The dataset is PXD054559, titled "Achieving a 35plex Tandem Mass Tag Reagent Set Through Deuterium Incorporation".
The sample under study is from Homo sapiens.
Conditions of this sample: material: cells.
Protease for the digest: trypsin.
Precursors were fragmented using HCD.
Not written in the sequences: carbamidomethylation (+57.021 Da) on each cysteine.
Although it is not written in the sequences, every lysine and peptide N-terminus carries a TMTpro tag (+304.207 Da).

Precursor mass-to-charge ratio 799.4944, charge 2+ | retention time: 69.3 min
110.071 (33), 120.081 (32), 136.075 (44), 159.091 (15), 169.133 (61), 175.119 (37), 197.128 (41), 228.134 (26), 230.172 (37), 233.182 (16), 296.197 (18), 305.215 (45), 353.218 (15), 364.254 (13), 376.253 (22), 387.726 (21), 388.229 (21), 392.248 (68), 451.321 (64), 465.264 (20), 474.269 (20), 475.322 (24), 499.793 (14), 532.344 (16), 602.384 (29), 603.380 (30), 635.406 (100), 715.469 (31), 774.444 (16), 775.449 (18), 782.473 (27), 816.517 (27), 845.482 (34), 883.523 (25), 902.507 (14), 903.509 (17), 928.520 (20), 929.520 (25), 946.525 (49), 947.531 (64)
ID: SPLLTFPSK
P(correct): 0.99
Chemical formula: C63[13C]14H126N12[15N]4O19
Intensity explained: 37%
Backbone bonds with an ion: 6 of 8
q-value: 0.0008
Species: Homo sapiens
Fragment annotation: {"120.081": "immonium F", "305.215": "tag ion", "364.254": "a1", "392.248": "b1", "451.321": "y1", "602.384": "b3", "635.406": "y3", "715.469": "b4", "782.473": "y4", "816.517": "b5", "883.523": "y5"}